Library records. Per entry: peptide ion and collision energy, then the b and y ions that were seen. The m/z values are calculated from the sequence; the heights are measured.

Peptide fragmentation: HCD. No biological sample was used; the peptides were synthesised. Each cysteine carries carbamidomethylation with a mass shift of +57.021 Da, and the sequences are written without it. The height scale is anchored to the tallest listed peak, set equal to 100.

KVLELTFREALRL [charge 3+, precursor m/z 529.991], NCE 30
132.102 7 y1
228.171 4 b2
341.255 1 b3
472.324 2 y4
503.296 4 y8^2
559.838 10 y9^2
601.367 2 y5
624.359 29 y10^2
680.901 100 y11^2
730.435 63 y12^2

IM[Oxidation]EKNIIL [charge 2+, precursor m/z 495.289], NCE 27
132.102 18 y1
245.186 12 y2
261.127 7 b2
316.657 2 b5^2
373.199 21 b6^2
390.169 3 b3
429.741 7 b7^2
518.264 4 b4
600.408 2 y5
632.307 19 b5
729.451 6 y6
745.391 100 b6
858.475 15 b7
876.486 7 y7

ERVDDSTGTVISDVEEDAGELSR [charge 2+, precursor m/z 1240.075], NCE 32
175.119 22 y1
286.151 7 b2
375.235 15 y3
500.246 36 b4
561.299 5 y5
615.273 91 b5
632.336 100 y6
747.363 13 y7
876.406 14 y8
1060.491 7 b10
1104.517 45 y10
1173.575 14 b11
1175.554 21 y22^2
1219.544 6 y11
1306.576 9 y12
1375.634 36 b13
1419.660 10 y13
1603.745 6 b15
1847.814 30 b17
1864.877 26 y18
1979.904 7 y19

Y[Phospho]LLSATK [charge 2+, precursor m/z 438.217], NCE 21
147.113 7 y1
248.160 10 y2
319.198 14 y3
357.121 48 b2
406.230 69 y4
470.205 9 b3
519.314 100 y5
557.237 3 b4
632.398 9 y6
729.322 2 b6

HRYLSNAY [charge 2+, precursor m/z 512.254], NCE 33
182.081 84 y1
253.118 21 y2
285.661 13 b4^2
294.167 17 b2
329.177 16 b5^2
386.198 100 b6^2
421.717 47 b7^2
457.231 7 b3
570.315 20 b4
657.347 20 b5
771.390 88 b6
842.427 30 b7
886.442 10 y7

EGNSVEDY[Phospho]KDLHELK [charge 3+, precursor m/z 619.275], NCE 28
147.113 10 y1
187.071 2 b2
260.197 19 y2
263.653 2 y4^2
301.114 1 b3
320.195 9 y5^2
377.708 1 y6^2
389.239 6 y3
441.756 1 y7^2
526.298 13 y4
563.271 30 y8^2
620.784 42 y9^2
639.382 12 y5
685.305 100 y10^2
734.840 68 y11^2
754.409 6 y6
778.356 49 y12^2
835.377 17 y13^2
855.356 9 b14^2
863.888 19 y14^2
882.504 2 y7
1240.561 2 y9

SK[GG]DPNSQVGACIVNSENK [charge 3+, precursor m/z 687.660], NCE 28
147.113 5 y1
261.156 11 y2
328.654 5 b5^2
330.177 15 b2
372.170 19 b6^2
390.198 3 y3
436.199 12 b7^2
445.204 23 b3
477.230 17 y4
482.232 14 y8^2
485.733 11 b8^2
514.244 9 b9^2
549.762 5 b10^2
591.273 37 y5
595.795 10 y11^2
629.778 5 b11^2
656.300 16 b5
686.320 3 b12^2
690.342 67 y6
743.332 10 b6
760.362 3 y14^2
803.426 43 y7
808.888 4 y15^2
871.390 44 b7
963.456 51 y8
970.459 16 b8
1027.480 8 b9
1034.494 20 y9
1091.515 100 y10
1098.517 9 b10
1190.583 20 y11
1258.548 3 b11

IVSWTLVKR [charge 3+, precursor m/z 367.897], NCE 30
175.119 24 y1
213.160 7 b2
303.214 8 y2
308.711 9 y5^2
401.750 11 y6^2
402.282 18 y3
445.266 21 y7^2
494.801 5 y8^2
515.366 34 y4
616.414 100 y5
802.493 15 y6
889.525 12 y7

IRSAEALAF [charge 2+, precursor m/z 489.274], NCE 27
166.086 94 y1
237.123 53 y2
314.674 8 b6^2
357.224 7 b3
371.216 12 b7^2
406.735 4 b8^2
557.304 8 b5
628.341 58 b6
741.425 100 b7
812.462 76 b8

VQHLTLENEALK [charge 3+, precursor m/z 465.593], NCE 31
147.113 46 y1
228.134 7 b2
260.197 40 y2
287.663 2 y5^2
290.166 21 b5^2
331.234 43 y3
346.708 3 b6^2
365.193 62 b3
408.727 3 y7^2
411.229 2 b7^2
459.251 2 y8^2
460.277 34 y4
468.251 2 b8^2
478.277 31 b4
532.772 4 b9^2
574.320 100 y5
579.325 78 b5
584.322 8 y10^2
692.409 22 b6
703.362 100 y6
816.446 34 y7
821.452 11 b7
917.494 20 y8
935.495 4 b8
1030.578 14 y9
1064.537 2 b9
1135.574 1 b10

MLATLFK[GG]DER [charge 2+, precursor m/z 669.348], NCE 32
175.119 13 y1
245.132 56 b2
304.162 40 y2
316.169 22 b3
404.701 7 y5^2
417.217 9 b4
419.188 12 y3
461.243 4 y6^2
511.767 2 y7^2
547.285 5 y8^2
661.326 25 y4
808.395 85 y5
921.479 48 y6
1022.527 66 y7
1093.564 100 y8
1206.648 10 y9

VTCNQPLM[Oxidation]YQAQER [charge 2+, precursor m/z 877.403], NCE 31
175.119 6 y1
201.123 6 b2
304.162 7 y2
361.154 4 b3
432.220 8 y3
475.197 11 b4
503.257 17 y4
576.279 12 y9^2
603.255 20 b5
631.316 18 y5
697.330 1 y11^2
777.345 4 y12^2
794.379 25 y6
813.392 3 b7
827.869 1 y13^2
941.415 12 y7
960.428 1 b8
1054.499 5 y8
1151.551 100 y9
1279.610 10 y10
1393.653 7 y11
1553.683 1 y12

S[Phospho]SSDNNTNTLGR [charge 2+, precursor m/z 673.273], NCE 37
175.119 28 y1
232.140 100 y2
255.038 7 b2
345.224 46 y3
446.272 58 y4
560.315 79 y5
661.363 94 y6
775.406 70 y7
889.449 67 y8
1004.476 56 y9
1091.508 11 y10

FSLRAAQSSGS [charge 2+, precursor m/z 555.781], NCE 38
106.050 58 y1
163.071 78 y2
235.108 27 b2
250.103 16 y3
323.687 5 b6^2
337.135 8 y4
348.192 1 b3
387.716 11 b7^2
431.233 4 b8^2
465.194 4 y5
504.293 37 b4
575.330 22 b5
646.367 72 b6
763.369 13 y8
774.426 100 b7
861.458 42 b8
876.453 24 y9
948.490 23 b9
963.485 25 y10
1005.511 11 b10